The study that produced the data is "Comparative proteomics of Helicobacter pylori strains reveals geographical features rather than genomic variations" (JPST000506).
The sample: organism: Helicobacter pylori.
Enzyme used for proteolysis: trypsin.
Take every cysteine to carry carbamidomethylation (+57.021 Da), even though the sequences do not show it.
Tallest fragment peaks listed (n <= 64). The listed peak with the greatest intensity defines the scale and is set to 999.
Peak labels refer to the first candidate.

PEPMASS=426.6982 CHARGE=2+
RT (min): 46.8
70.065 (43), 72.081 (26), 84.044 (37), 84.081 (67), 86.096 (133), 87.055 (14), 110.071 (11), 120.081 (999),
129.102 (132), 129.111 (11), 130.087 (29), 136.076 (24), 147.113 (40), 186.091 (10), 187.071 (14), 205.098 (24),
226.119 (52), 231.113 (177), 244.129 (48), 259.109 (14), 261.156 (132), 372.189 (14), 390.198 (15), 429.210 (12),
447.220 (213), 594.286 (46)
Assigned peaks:
a1: 84.044
imm K-17: 84.081
imm N: 87.055
imm F: 120.081
y1-18: 129.102
y1-17: 130.087
y1: 147.113
internal GE: 187.071
internal FG: 205.098
a2: 231.113
y2-17: 244.129
b2: 259.109
y2: 261.156
y3-18: 372.189
y3: 390.198
y4-18: 429.210
y4: 447.220
y5: 594.286
Peptide: (pyro)-QFFGENK
Chance of being right: 0.99
PTMs: cyclisation to pyroglutamate on the N-terminus
Molecular formula: C40H53N9O12
Calculated mass: 851.3814 Da
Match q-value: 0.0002
Measured neutral mass: 851.382 Da
Residues whose order the peaks leave open: Q1-F2